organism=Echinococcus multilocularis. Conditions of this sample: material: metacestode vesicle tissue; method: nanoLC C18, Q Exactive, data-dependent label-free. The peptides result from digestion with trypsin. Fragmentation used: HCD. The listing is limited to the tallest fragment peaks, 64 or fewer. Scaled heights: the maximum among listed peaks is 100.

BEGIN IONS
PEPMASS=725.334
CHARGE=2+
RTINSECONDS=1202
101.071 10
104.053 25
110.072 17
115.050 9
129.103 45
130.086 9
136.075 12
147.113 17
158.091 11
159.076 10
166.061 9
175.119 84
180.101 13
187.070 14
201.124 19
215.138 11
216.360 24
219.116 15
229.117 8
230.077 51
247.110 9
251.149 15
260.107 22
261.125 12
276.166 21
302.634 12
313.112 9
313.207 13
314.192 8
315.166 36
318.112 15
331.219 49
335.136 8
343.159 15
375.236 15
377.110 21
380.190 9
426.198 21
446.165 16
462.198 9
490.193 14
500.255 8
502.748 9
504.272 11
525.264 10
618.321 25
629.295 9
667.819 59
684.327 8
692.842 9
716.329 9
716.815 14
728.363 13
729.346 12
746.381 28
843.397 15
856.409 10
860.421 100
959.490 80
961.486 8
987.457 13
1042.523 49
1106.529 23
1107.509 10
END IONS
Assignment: DAMQMQVEADRR
Estimated probability: 99%
PTMs: none; Elemental formula: C56H96N20O21S2; Monoisotopic mass: 1448.6500 Da; Explained intensity: 30%; Cleavages seen: 6 of 11; Observed mass: 1448.653 Da
Annotated peaks:
101.07 → Imm-Q
104.05 → Imm-M
158.09 → y1-NH3+
159.08 → a2+
175.12 → y1+
187.07 → b2+
313.21 → y2-H2O+
314.19 → y2-NH3+
318.11 → b3+
331.22 → y2+
446.17 → b4+
500.26 → y4-NH3+
502.75 → y8++
629.30 → y5-NH3+
667.82 → y11++
716.33 → prec-H2O++
716.82 → prec-NH3++
728.36 → y6-NH3+
987.46 → y8-NH3+